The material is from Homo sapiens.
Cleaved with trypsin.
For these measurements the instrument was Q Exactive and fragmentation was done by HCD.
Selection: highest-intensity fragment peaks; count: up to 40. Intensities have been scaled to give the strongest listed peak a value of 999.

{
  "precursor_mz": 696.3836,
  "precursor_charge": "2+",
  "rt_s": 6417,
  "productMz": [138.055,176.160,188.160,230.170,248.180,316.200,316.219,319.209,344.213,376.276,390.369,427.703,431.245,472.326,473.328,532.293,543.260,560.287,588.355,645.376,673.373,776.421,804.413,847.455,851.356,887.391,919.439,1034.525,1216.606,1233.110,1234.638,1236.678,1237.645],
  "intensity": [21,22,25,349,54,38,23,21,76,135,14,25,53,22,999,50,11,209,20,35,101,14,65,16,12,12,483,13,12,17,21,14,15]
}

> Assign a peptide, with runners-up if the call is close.
[+229.1629]-NSELMDPK[+229.1629]
Confidence: high

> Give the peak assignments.
mz,ion
473.328,y2
919.439,b6
230.170,cleaved tag
560.287,b3
376.276,y1
673.373,b4
344.213,b1
804.413,b5
431.245,b2
532.293,a3
645.376,a4
316.219,a1
588.355,y3
776.421,a5
543.260,b3-NH3

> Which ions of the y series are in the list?
y1, y2 and y3.

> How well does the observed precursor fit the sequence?
With a calculated m/z of 696.3839, the error comes to -0.4 ppm.

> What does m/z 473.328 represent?
m/z 473.328 is y2: the last 2 residues (PK), charge 1+.

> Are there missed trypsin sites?
None.